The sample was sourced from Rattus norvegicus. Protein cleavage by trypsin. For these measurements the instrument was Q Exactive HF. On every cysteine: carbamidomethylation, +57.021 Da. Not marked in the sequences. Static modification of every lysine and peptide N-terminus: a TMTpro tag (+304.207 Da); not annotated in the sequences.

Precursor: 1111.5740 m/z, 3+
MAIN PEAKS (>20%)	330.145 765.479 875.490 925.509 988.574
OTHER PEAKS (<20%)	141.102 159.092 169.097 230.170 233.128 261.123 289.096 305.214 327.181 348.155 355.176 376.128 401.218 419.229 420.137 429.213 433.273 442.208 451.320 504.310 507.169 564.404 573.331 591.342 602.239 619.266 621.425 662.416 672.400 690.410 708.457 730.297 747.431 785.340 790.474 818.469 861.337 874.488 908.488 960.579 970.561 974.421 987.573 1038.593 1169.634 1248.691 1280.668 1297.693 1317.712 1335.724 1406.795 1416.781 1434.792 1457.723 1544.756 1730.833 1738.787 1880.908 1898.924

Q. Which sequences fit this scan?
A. QASVGAGIPYSVPAWSCQMICGSGLK
Match probability: 99%

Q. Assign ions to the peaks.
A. 141.102 int. PA-CO | 159.092 W immonium | 169.097 int. PA | 233.128 int. PY-CO | 261.123 int. PY | 289.096 int. CQ | 305.214 tag ion | 330.145 int. PYS-H2O | 348.155 int. PYS | 355.176 int. PAW | 376.128 int. SCQ | 420.137 int. CQM | 433.273 b1 | 442.208 int. PAWS | 451.320 y1 | 504.310 b2 | 507.169 int. SCQM | 564.404 y2 | 573.331 b3-H2O | 591.342 b3 | 602.239 int. PAWSC | 621.425 y3 | 662.416 a4 | 672.400 b4-H2O | 690.410 b4 | 708.457 y4 | 730.297 int. PAWSCQ | 747.431 b5 | 765.479 y5 | 790.474 a6 | 818.469 b6 | 875.490 b7 | 908.488 y6-NH3 | 925.509 y6 | 960.579 a8 | 970.561 b8-H2O | 988.574 b8 | 1038.593 y7 | 1169.634 y8 | 1248.691 b10 | 1280.668 y9-NH3 | 1297.693 y9 | 1317.712 b11-H2O | 1335.724 b11 | 1406.795 a12 | 1416.781 b12-H2O | 1434.792 b12 | 1457.723 y10 | 1544.756 y11 | 1730.833 y12 | 1880.908 y14-H2O | 1898.924 y14